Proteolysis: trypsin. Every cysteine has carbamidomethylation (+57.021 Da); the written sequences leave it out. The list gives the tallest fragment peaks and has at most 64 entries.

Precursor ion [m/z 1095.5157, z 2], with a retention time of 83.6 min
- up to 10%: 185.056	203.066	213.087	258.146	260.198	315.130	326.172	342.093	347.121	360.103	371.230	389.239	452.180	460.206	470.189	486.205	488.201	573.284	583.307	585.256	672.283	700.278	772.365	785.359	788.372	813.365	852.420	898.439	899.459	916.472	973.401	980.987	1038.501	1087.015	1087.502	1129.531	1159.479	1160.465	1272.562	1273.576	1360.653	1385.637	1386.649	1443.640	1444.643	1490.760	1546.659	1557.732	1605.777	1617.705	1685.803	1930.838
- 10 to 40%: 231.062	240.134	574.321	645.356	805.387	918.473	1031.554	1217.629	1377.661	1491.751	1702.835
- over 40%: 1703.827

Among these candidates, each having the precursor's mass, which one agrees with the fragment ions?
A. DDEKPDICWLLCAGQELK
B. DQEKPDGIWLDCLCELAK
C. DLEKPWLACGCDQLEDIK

Candidate A: DDEKPDICWLLCAGQELK. b and y ion matches: 23 for A, 0 for B and 3 for C.

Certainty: confident, 99%
Peak labels:
y2: 260.198
y3: 389.239
y5: 574.321
y6: 645.356
y7: 805.387
y8: 918.473
y9: 1031.554
y10: 1217.629
y11: 1377.661
y12: 1490.760
y13: 1605.777
y14: 1702.835
b2: 231.062
b3: 360.103
b4: 488.201
b5: 585.256
b6: 700.278
b7: 813.365
b8: 973.401
b9: 1159.479
b10: 1272.562
b11: 1385.637
b16: 1930.838
y3-H2O: 371.230
y7-NH3: 788.372
y11-NH3: 1360.653
y14-NH3: 1685.803
b3-H2O: 342.093
b4-H2O: 470.189
a2: 203.066
a4: 460.206
a6: 672.283
precursor-NH3²⁺: 1087.015
internal PD: 213.087
internal EK-H2O: 240.134
internal EK: 258.146
internal GQE: 315.130
internal PDI: 326.172
internal PDIC: 486.205
internal ICWL: 573.284
b11 M+1: 1386.649